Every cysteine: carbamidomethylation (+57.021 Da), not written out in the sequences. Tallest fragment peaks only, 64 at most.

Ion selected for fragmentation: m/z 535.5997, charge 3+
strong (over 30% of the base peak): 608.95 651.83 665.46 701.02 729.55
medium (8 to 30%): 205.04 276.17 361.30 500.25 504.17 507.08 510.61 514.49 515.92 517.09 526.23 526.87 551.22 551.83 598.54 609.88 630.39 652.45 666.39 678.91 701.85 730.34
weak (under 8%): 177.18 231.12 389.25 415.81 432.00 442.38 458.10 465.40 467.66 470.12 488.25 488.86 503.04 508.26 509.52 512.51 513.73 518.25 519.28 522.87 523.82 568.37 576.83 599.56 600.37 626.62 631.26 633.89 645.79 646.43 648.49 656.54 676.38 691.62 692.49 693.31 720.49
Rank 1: FGALDATVHSVM[+15.9949]ANR
P(correct): 0.99
Monoisotopic mass: 1603.7777 Da
Intensity explained: 52%
Bond coverage: 9 of 14
Neutral mass: 1603.777 Da
Residues whose order the peaks leave open: T7-V8, H9-S10, M12-R15
Assignments:
m/z 205.04: b2
m/z 276.17: b3
m/z 389.25: b4
m/z 415.81: y7 2+
m/z 500.25: b10 2+
m/z 504.17: b5
m/z 507.08: y4
m/z 508.26: y4 iso1
m/z 515.92: y9 2+
m/z 551.22: y10 2+
m/z 608.95: y11 2+
m/z 665.46: y12 2+
m/z 701.02: y13 2+
m/z 729.55: y14 2+

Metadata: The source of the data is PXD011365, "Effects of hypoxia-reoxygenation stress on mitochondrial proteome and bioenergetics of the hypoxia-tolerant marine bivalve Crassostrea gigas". Species sampled: Magallana gigas. Recorded for this sample: material: gill mitochondria; extract: phosphoprotein-enriched mitochondrial proteins. For digestion, trypsin was used. Fragment masses are of low resolution, good to about 0.5 m/z.